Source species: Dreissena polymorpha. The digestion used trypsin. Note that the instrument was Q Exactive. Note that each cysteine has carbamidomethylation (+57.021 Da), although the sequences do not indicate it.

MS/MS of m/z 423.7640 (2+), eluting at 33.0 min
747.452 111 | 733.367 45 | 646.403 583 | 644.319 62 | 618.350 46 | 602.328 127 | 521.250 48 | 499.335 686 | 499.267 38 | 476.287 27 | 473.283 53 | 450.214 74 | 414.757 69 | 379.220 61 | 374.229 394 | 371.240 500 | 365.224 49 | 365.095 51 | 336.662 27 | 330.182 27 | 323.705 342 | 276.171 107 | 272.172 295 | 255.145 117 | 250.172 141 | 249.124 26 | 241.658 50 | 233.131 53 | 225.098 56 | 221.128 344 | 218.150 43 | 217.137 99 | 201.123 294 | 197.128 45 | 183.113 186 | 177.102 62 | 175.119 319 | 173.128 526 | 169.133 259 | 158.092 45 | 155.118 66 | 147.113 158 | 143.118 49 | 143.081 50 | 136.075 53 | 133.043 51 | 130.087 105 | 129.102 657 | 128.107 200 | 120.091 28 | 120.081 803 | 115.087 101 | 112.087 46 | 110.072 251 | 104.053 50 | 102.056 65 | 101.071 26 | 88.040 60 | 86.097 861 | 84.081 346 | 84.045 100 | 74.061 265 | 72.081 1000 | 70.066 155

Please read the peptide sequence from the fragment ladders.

For precursor m/z 423.7640 and charge 2+: neutral mass 845.513 Da.

y ladder, starting at 19.018 for water plus a proton, read from the C-terminus:
y1 175.119: +156.101 = R
y2 272.172: +97.053 = P
y3 371.240: +99.068 = V
y4 499.335: +128.095 = K
y5 646.403: +147.068 = F
y6 747.452: +101.049 = T
From: last y ion; to: whole peptide (MH+); difference: 99.07 = V

Here is the b series, read from the N-terminus and starting from a proton (1.007):
b2 201.123: +200.116 = tentatively L/I + S, or T + V, order unknown
b4 476.287: +275.164 = tentatively F + K, order unknown
Step from the final b ion to the whole peptide (MH+ - H2O): 352.22 = a stretch that the mass alone does not identify

The peptide in the match is VTFKVPR, at 845.512 Da by calculation.

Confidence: 99%
Peak labels: 175.119 y1 | 272.172 y2 | 371.240 y3 | 499.335 y4 | 250.172 y4++ | 646.403 y5 | 323.705 y5++ | 747.452 y6 | 374.229 y6++ | 201.123 b2 | 476.287 b4 | 158.092 y1-NH3 | 255.145 y2-NH3 | 241.658 y4-NH3++ | 365.224 y6-H2O++ | 183.113 b2-H2O | 330.182 b3-H2O | 173.128 a2 | 414.757 precursor-H2O++ | 169.133 internal VP-CO | 197.128 internal VP | 221.128 internal TF-CO | 249.124 internal TF | 276.171 internal FK | 70.066 P immonium | 72.081 V immonium | 74.061 T immonium | 84.081 K-NH3 immonium | 112.087 R-NH3 immonium | 120.081 F immonium